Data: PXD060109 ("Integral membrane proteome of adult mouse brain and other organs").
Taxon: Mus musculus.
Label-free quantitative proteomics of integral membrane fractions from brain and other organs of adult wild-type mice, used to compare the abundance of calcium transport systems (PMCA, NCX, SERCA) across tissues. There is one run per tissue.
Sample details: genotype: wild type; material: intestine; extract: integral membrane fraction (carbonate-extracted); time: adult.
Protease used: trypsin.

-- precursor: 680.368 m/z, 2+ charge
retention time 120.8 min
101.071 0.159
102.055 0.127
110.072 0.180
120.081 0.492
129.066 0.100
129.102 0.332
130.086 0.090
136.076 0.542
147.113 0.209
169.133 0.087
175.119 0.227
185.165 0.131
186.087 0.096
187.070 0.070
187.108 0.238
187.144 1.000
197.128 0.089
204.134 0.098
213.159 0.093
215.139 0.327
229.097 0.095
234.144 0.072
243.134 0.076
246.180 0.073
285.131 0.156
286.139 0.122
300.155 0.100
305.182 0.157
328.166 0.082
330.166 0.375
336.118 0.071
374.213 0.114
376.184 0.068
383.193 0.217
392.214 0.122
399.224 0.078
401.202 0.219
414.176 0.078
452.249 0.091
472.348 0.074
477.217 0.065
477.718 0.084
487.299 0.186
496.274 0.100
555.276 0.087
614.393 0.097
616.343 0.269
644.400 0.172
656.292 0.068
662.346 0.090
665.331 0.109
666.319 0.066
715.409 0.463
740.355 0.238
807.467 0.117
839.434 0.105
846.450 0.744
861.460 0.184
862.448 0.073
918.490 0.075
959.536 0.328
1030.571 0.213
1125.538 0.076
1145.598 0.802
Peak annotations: 175.119: y1 +R | 374.213: y3 +AQ | 487.299: y4 +L | 616.343: y5 +E | 715.409: y6 +V | 846.450: y7 +M | 959.536: y8 +L | 1030.571: y9 +A | 1145.598: y10 +D | 215.139: b2 +TI | 330.166: b3 +D | 401.202: b4 +A | 197.128: b2-H2O | 383.193: b4-H2O | 496.274: b5-H2O | 187.144: a2 | 187.070: internal DA | 243.134: internal EL | 300.155: internal IDA | 101.071: Q immonium | 102.055: E immonium
Peptide call: TIDALMVELAQR, probability 0.99
Mods: none
Molecular formula: C58H102N16O19S
Bond coverage: 9 of 11
Measured neutral mass: 1358.721 Da
Stretches of unproven order: T1-I2, A10-Q11
Likely interfering peptide: FHEFHSPALEDADFDNKPMVLLVGQYSTGK, charge 5, m/z 679.33; its peaks: 147.113: y1 | 204.134: y2 | 305.182: y3 | 392.214: y4 | 414.176: b3 | 555.276: y5 | 740.355: y7